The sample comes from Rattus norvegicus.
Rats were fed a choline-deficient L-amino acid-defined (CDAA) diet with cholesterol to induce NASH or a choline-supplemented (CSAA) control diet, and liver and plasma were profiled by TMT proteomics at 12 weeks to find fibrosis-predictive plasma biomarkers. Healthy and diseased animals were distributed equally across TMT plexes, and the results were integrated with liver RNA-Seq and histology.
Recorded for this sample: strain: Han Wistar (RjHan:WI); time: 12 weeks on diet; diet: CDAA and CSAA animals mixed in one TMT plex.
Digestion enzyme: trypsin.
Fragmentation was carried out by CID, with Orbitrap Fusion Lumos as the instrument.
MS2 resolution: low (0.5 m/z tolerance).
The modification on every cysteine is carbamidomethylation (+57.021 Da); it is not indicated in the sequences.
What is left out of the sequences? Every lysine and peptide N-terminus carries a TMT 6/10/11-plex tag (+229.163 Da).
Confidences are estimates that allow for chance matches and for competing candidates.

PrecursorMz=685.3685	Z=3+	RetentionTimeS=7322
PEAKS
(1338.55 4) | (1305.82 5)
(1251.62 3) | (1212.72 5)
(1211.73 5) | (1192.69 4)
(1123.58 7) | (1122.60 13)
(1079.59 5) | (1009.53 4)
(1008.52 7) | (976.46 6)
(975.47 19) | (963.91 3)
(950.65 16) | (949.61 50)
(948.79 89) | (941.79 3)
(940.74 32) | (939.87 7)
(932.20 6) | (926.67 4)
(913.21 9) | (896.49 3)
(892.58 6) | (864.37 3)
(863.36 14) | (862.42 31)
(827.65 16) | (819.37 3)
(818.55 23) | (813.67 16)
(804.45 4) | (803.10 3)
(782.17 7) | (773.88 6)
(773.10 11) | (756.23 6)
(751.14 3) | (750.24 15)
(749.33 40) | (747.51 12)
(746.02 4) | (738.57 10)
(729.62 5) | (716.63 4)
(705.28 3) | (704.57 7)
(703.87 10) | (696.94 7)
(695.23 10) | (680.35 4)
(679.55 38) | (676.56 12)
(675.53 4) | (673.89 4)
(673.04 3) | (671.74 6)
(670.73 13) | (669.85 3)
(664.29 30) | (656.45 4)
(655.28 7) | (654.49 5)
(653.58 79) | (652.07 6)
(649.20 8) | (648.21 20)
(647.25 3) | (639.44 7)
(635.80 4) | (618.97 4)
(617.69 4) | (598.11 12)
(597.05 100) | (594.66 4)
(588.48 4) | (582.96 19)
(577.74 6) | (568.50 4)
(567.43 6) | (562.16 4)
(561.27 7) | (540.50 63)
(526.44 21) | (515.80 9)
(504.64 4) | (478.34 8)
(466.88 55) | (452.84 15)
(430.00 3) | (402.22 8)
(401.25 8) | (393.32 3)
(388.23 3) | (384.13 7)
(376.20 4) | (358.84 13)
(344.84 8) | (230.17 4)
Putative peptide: KESEFLLTSCPER
How sure: secure
Formula: C84[13C]8H150N20[15N]2O28S
Theoretical neutral mass: 2053.0920 Da
Mass error: -4.0 ppm
Share of listed intensity explained: 53%
Bonds covered: 10 of 12
Protein match: IgG receptor FcRn large subunit p51 (Fcgrt, P13599)
Position in protein: 174-186
Residues whose order the peaks leave open: K1-E2, P11-E12
Assignments: 358.84 b2 2+, 401.25 y3, 466.88 b4 2+, 540.50 b5 2+, 561.27 y4, 597.05 b6 2+, 648.21 y5, 649.20 y5 isotope, 653.58 b7 2+, 669.85 y11 2+, 679.55 precursor-H2O 3+, 703.87 b8 2+, 738.57 b9-H2O 2+, 747.51 b9 2+, 749.33 y6, 750.24 y6 isotope, 818.55 b10-H2O 2+, 827.65 b10 2+, 862.42 y7, 863.36 y7 isotope, 940.74 b12 2+, 975.47 y8, 976.46 y8 isotope, 1079.59 b5, 1122.60 y9, 1123.58 y9 isotope, 1192.69 b6, 1251.62 y10, 1305.82 b7, 1338.55 y11